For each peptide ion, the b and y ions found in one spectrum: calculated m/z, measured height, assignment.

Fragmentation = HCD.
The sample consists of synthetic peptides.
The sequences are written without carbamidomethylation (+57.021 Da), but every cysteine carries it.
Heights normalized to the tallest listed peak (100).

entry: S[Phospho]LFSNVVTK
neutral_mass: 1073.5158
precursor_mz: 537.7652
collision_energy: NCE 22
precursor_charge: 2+
masses: [147.11, 248.16, 281.09, 347.23, 397.72, 428.16, 446.30, 454.27, 560.34, 647.37, 728.30, 794.44, 907.52]
heights: [8, 15, 13, 8, 40, 18, 6, 2, 14, 85, 2, 100, 7]
ann: ["y1", "y2", "b2", "y3", "y7^2", "b3", "y4", "y8^2", "y5", "y6", "b6", "y7", "y8"]

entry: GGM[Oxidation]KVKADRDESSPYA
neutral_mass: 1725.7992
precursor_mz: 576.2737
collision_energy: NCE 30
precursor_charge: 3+
masses: [253.12, 262.09, 350.17, 489.25, 537.77, 602.29, 645.81, 689.33, 737.85, 819.38]
heights: [5, 1, 11, 2, 2, 1, 4, 100, 6, 21]
ann: ["y2", "b3", "y3", "b5", "b10^2", "b11^2", "b12^2", "b13^2", "b14^2", "b15^2"]

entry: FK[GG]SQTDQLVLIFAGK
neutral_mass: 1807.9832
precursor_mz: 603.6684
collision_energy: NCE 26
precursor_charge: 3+
masses: [147.11, 204.13, 275.17, 324.71, 374.24, 390.21, 411.19, 422.24, 430.78, 475.22, 477.25, 494.81, 531.76, 535.32, 581.30, 605.30, 637.84, 648.41, 706.35, 747.48, 821.38, 860.56, 949.44, 988.62, 1062.52, 1161.59, 1274.67]
heights: [3, 6, 9, 2, 6, 11, 18, 25, 2, 30, 3, 3, 31, 41, 14, 6, 4, 100, 9, 85, 19, 30, 43, 11, 23, 4, 2]
ann: ["y1", "y2", "y3", "y6^2", "y7^2", "b2", "b6^2", "y4", "y8^2", "b7^2", "b3", "y9^2", "b8^2", "y5", "b9^2", "b4", "b10^2", "y6", "b5", "y7", "b6", "y8", "b7", "y9", "b8", "b9", "b10"]

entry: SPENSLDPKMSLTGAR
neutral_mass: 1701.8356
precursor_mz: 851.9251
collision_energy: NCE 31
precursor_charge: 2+
masses: [175.12, 185.09, 303.18, 314.13, 404.23, 428.18, 480.77, 515.21, 604.34, 638.34, 695.36, 735.38, 743.32, 759.88, 808.41, 960.53, 1075.56, 1188.64, 1275.67, 1389.72]
heights: [6, 6, 2, 5, 2, 2, 3, 7, 8, 3, 8, 9, 39, 2, 9, 100, 18, 7, 7, 3]
ann: ["y1", "b2", "y3", "b3", "y4", "b4", "y9^2", "b5", "y6", "y12^2", "y13^2", "y7", "b7", "y14^2", "y15^2", "y9", "y10", "y11", "y12", "y13"]

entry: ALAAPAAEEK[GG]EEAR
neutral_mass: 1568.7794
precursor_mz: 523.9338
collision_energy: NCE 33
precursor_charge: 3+
masses: [175.12, 185.13, 246.16, 256.17, 327.20, 373.69, 438.21, 502.74, 504.24, 538.25, 573.77, 622.30, 657.82, 693.34, 746.38, 875.42, 1004.46, 1075.50, 1146.54, 1243.59]
heights: [5, 32, 6, 18, 2, 1, 1, 1, 11, 7, 5, 100, 12, 2, 11, 15, 18, 28, 18, 6]
ann: ["y1", "b2", "y2", "b3", "b4", "y5^2", "y6^2", "y7^2", "y4", "y8^2", "y9^2", "y10^2", "y11^2", "y12^2", "y5", "y6", "y7", "y8", "y9", "y10"]

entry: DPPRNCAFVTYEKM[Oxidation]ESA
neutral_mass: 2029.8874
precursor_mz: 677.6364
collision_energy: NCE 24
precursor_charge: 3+
masses: [177.09, 213.09, 406.18, 437.19, 479.71, 487.71, 529.25, 537.24, 579.77, 580.28, 581.26, 661.30, 710.30, 726.31, 811.35, 873.37, 909.91, 927.91, 958.42, 974.41, 1057.49, 1073.48, 1158.54, 1220.55]
heights: [24, 12, 53, 18, 100, 24, 100, 6, 47, 29, 35, 6, 41, 6, 29, 59, 12, 24, 47, 82, 18, 18, 6, 6]
ann: ["y2", "b2", "b7^2", "y7^2", "b8^2", "y8^2", "b9^2", "y9^2", "b10^2", "b5", "y5", "b11^2", "y6", "y12^2", "b7", "y7", "y15^2", "b15^2", "b8", "y8", "b9", "y9", "b10", "y10"]